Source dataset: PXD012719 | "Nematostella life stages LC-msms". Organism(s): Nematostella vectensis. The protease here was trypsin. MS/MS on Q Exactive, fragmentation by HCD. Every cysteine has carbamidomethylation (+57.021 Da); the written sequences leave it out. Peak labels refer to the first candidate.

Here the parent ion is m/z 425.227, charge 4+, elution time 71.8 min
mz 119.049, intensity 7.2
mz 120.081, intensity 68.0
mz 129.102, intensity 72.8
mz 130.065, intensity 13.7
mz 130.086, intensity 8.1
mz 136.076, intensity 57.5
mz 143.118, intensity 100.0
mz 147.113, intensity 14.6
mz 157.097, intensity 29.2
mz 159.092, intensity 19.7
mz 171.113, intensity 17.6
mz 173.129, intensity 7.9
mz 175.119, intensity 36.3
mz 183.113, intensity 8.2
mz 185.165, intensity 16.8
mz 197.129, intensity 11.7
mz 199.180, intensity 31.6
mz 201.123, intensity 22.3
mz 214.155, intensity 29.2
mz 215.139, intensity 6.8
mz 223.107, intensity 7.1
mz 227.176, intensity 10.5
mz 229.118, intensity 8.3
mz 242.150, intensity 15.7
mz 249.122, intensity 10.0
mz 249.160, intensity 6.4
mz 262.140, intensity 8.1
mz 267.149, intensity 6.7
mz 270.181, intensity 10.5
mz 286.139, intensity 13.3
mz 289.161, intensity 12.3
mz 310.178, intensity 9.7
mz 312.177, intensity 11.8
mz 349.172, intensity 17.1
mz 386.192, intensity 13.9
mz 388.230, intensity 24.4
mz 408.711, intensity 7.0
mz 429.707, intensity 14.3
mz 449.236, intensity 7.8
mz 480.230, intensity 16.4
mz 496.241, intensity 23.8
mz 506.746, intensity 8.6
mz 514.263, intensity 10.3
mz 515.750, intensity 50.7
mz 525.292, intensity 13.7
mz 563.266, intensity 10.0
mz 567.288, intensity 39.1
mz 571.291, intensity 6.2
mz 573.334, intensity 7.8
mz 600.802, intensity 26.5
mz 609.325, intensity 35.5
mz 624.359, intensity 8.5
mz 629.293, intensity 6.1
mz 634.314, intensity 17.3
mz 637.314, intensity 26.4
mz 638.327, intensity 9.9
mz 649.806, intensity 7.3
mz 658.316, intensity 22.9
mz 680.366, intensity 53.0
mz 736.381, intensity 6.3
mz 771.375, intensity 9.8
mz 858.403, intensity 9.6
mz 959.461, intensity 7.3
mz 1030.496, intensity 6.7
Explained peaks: 175.119 y1; 312.177 y2; 449.236 y3; 634.314 y5; 771.375 y6; 386.192 y6²⁺; 858.403 y7; 429.707 y7²⁺; 959.461 y8; 480.230 y8²⁺; 1030.496 y9; 515.750 y9²⁺; 600.802 y11²⁺; 658.316 y12²⁺; 157.097 b1; 270.181 b2; 506.746 y9-H2O²⁺; 649.806 y12-NH3²⁺; 129.102 a1; 242.150 internal GIA; 286.139 internal LDG
Putative peptide: (carb)-LLLDGIATSHANHHR [highly likely]
Calculated monoisotopic mass: 1696.8757 Da | Share of listed intensity explained: 33% | Cleavages seen: 12 of 14 | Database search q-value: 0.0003 | Protein: Endophilin-B1 (NEMVEDRAFT_v1g169360, A7SDK8) | Residues: 211-225 | Species: Nematostella vectensis | Precursor neutral mass: 1696.879 Da